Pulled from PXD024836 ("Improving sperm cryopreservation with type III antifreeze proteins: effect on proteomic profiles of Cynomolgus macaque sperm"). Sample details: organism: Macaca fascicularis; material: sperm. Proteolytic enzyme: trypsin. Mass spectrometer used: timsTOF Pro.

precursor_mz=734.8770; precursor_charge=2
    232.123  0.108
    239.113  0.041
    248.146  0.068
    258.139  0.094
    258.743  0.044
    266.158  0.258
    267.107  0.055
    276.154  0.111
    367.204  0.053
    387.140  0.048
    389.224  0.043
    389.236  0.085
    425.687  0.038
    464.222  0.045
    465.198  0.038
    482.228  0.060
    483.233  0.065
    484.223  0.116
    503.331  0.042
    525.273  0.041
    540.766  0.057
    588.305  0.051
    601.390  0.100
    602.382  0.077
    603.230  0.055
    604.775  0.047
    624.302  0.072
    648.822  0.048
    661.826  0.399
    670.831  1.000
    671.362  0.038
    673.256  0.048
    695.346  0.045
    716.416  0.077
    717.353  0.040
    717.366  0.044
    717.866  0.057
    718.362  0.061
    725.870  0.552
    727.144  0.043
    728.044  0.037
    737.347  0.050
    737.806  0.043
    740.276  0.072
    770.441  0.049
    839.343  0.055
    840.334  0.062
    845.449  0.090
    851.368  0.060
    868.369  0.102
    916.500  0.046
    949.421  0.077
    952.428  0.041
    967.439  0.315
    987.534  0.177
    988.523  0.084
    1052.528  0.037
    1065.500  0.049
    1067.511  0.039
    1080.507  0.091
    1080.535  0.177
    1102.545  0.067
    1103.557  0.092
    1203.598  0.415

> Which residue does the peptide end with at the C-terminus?
K (lysine).

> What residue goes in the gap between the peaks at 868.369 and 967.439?
The gap is 99.070, which matches valine (V), residue mass 99.068.

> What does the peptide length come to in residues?
13 residues in total.

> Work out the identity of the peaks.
[(239.113, "internal HT"), (248.146, "b2-18"), (258.139, "y2-18"), (266.158, "b2"), (276.154, "y2"), (367.204, "b3"), (389.236, "y3"), (425.687, "b8-18^2"), (464.222, "b4-18"), (465.198, "b4-17"), (482.228, "b4"), (484.223, "b9^2"), (540.766, "b10^2"), (588.305, "b11-18^2"), (601.390, "y5"), (624.302, "b6"), (661.826, "b12^2"), (670.831, "y12^2"), (716.416, "y6"), (725.870, "p-18^2"), (845.449, "y7"), (868.369, "b8"), (916.500, "y8"), (949.421, "b9-18"), (967.439, "b9"), (987.534, "y9"), (1052.528, "a10"), (1080.535, "b10"), (1102.545, "y10"), (1103.557, "y10 13C"), (1203.598, "y11")]

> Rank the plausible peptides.
KHTDAAEDVLLEK
Match confidence: 99%

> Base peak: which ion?
m/z 670.831 = y12^2; the last 12 residues (HTDAAEDVLLEK), charge 2+.

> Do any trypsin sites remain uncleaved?
Total missed: 1 (after K1).

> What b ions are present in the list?
b2, b3, b4, b6, b8, b9, b10 and b12.

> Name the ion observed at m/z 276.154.
That's y2 at m/z 276.154, in other words the last 2 residues (EK), charge 1+.